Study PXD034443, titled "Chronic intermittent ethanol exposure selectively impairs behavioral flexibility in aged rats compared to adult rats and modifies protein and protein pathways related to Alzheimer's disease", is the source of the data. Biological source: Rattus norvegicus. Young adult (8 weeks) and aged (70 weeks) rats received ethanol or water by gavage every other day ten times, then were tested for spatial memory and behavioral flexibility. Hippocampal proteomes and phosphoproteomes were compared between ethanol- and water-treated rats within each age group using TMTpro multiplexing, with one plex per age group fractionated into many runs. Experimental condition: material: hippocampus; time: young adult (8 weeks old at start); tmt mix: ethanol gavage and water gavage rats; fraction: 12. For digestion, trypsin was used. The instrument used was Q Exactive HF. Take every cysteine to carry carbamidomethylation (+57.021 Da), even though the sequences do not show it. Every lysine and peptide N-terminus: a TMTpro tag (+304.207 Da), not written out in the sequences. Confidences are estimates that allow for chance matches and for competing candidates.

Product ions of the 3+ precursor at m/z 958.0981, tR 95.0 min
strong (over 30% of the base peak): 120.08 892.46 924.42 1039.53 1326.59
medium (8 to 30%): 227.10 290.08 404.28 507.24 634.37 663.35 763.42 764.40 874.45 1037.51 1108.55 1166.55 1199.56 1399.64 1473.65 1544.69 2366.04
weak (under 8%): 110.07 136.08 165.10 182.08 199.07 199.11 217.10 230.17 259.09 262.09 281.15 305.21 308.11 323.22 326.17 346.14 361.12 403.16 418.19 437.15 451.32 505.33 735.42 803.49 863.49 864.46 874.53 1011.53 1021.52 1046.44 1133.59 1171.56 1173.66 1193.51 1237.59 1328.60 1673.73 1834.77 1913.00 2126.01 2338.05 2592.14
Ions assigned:
- y1 +Y, 182.08
- y2 +V, 281.15
- y4 +PE, 507.24
- y5 +R, 663.35
- y6 +T, 764.40
- y7 +C, 924.42
- y8 +L, 1037.51
- y9 +E, 1166.55
- y10 +C, 1326.59
- y11 +F, 1473.65
- y12 +A, 1544.69
- y13 +E, 1673.73
- b1 +V, 404.28
- b2 +T, 505.33
- b3 +E, 634.37
- b4 +E, 763.42
- b5 +E, 892.46
- b6 +F, 1039.53
- b7 +C, 1199.56
- b8 +E, 1328.60
- b9 +A, 1399.64
- b16, 2366.04
- b18 +PE, 2592.14
- y16-H2O 2+, 1046.44
- b5-H2O, 874.45
- b6-H2O, 1021.52
- a4, 735.42
- a5, 864.46
- a6, 1011.53
- a7, 1171.56
- a16, 2338.05
- internal-PE-CO, 199.11
- internal-PE, 227.10
- internal-EE, 259.09
- internal-CT, 262.09
- internal-CE, 290.08
- internal-FC, 308.11
- internal-PEV, 326.17
- internal-CEA, 361.12
- internal-CEL, 403.16
- internal-CTR, 418.19
- internal-EFC, 437.15
- imm. F, 120.08
- imm. Y, 136.08
- whole tag, 305.21
Candidate: VTEEEFCEAFCELCTRPEVY (prob. 0.99)
Modified residues: only the fixed ones | Calculated monoisotopic mass: 2871.2726 Da | Precursor mass error: -0.0 ppm | Explained intensity: 88% | Bonds covered: 18 of 19 | Source protein: Inactive phospholipase C-like protein 1 (Plcl1, Q62688) | Residues: 299-318 | Species: Rattus norvegicus | Neutral mass: 2871.272 Da | Termini: one end was not made by the enzyme | Order not fixed by the main ion series: P17-E18